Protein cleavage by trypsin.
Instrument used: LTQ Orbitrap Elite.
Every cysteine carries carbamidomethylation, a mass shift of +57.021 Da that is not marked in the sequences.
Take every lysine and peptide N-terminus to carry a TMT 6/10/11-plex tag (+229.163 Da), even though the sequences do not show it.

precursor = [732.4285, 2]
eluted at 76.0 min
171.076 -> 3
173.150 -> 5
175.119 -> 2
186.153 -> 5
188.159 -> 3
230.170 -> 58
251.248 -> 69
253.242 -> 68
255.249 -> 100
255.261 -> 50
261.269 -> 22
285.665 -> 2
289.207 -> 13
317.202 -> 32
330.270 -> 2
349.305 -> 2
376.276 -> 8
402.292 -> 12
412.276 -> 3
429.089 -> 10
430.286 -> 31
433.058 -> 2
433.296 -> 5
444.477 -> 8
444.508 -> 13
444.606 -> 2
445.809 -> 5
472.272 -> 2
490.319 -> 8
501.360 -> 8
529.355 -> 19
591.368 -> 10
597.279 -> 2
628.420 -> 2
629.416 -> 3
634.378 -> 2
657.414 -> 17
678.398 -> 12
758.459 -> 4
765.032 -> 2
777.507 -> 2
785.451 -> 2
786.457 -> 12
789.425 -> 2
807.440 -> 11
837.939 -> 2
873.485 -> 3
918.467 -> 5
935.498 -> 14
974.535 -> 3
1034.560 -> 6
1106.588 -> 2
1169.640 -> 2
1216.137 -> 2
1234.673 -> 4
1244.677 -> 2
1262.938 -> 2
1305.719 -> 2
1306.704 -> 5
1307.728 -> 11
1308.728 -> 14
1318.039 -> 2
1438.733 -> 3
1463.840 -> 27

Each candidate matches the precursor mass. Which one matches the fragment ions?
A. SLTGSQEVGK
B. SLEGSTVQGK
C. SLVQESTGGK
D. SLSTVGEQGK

It's C: SLVQESTGGK. Per candidate, the matched b and y ions number 5 for A, 5 for B, 15 for C and 5 for D.

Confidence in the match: 0.99
Explained peaks:
* 230.17 = tag ion
* 289.21 = a1
* 317.20 = b1
* 376.28 = y1
* 402.29 = a2
* 412.28 = b2-H2O
* 430.29 = b2
* 433.30 = y2
* 490.32 = y3
* 501.36 = a3
* 529.36 = b3
* 591.37 = y4
* 629.42 = a4
* 657.41 = b4
* 678.40 = y5
* 758.46 = a5
* 786.46 = b5
* 789.43 = y6-H2O
* 807.44 = y6
* 873.49 = b6
* 918.47 = y7-NH3
* 935.50 = y7
* 974.54 = b7
* 1034.56 = y8
* 1463.84 = p